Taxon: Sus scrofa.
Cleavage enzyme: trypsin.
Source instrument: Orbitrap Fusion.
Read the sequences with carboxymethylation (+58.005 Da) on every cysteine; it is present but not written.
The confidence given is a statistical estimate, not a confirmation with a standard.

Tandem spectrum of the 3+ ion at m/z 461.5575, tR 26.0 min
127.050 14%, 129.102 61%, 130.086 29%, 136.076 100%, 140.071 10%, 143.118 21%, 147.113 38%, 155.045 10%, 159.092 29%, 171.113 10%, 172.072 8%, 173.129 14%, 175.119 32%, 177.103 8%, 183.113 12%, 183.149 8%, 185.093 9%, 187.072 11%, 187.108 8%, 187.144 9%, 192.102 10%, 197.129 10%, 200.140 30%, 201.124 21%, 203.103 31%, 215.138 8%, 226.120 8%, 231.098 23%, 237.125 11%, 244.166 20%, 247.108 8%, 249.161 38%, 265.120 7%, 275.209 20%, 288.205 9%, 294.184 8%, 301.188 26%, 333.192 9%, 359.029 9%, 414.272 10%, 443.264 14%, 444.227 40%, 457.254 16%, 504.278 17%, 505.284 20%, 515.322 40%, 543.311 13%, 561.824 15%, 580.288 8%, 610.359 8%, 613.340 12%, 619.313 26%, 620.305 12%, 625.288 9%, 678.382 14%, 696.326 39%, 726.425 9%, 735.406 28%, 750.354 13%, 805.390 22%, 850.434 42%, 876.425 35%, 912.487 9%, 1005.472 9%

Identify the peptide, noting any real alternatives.
1. LYTEAWDNDKK: very strong

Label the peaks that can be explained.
{"y1": 147.113, "y2": 275.209, "y4": 504.278, "y5": 619.313, "y6": 805.390, "y7": 876.425, "y8": 1005.472, "y1-H2O": 129.102, "y1-NH3": 130.086, "y3-NH3 2+": 187.108, "a2": 249.161, "imm. Y": 136.076, "imm. W": 159.092}

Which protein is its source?
Nebulin isoform 3 (A0A481BBQ7), residues 2936 to 2946 (not unique: other genes encoding it, 38).